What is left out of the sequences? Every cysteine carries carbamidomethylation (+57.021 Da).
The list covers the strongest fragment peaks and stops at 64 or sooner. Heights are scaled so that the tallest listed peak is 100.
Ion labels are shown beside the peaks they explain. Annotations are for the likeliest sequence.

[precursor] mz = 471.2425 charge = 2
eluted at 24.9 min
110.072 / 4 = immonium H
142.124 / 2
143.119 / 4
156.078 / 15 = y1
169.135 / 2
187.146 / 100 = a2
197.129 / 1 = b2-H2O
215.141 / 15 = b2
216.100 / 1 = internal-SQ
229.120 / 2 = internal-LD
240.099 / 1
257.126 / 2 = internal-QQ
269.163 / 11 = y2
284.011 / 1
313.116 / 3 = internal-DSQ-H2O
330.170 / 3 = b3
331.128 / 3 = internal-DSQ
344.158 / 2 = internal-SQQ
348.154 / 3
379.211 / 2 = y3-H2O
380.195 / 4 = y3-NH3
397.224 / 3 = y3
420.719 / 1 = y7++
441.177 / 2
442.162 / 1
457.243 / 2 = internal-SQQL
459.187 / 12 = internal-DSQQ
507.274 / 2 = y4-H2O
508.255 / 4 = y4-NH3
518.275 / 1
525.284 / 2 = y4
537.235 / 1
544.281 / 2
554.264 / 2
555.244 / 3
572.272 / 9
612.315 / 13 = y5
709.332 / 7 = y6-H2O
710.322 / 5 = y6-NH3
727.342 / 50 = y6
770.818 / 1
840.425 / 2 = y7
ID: TLDSQQLH - 99%
Molecular formula: C39H64N12O15; Error: +9.6 ppm; Bond coverage: 7 of 7

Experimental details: Taxonomy: Homo sapiens. The peptide ions were fragmented by HCD.